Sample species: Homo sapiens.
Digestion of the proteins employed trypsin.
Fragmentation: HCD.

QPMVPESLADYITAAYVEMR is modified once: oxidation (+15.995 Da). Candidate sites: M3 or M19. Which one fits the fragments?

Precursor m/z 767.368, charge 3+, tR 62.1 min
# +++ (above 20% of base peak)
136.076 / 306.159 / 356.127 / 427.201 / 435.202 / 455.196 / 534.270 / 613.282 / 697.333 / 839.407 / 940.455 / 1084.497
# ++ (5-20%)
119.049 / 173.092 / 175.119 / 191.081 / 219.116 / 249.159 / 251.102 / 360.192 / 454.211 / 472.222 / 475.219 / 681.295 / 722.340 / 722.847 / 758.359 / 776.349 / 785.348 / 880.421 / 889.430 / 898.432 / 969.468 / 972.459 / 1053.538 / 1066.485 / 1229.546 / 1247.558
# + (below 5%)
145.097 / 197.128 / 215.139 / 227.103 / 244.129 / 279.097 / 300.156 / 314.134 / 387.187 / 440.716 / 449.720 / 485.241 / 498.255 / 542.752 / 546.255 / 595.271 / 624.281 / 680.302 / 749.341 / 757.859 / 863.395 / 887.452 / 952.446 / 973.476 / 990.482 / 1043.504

The observation of y5 at 697.333, y7 at 839.407 and y8 at 940.455 is consistent with M3 and inconsistent with M19. Modification site M3, peptide QPM[Oxidation]VPESLADYITAAYVEMR.

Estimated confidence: 99%
Assigned peaks:
ion	m/z
Imm-Y	136.08
y8	940.46
y5	697.33
y7	839.41
b10	1084.50
y2	306.16
y4	534.27
b3-NH3	356.13
PESLAD internal	613.28
y3	435.20
b4-NH3	455.20
b10-H2O	1066.49
b4	472.22
b11	1247.56
y9	1053.54
y1	175.12
b4-H2O	454.21
b7	785.35
DY-CO internal	251.10
b8	898.43
b6-NH3	681.30
b9	969.47
TA internal	173.09
b8-H2O	880.42
b11-H2O	1229.55
DY internal	279.10
SLAD internal	387.19
VP internal	197.13
TA-CO internal	145.10
IT internal	215.14
TAA internal	244.13
b6-H2O	680.30
PE internal	227.10
LAD internal	300.16
b9-NH3	952.45
PESLA internal	498.26
PES internal	314.13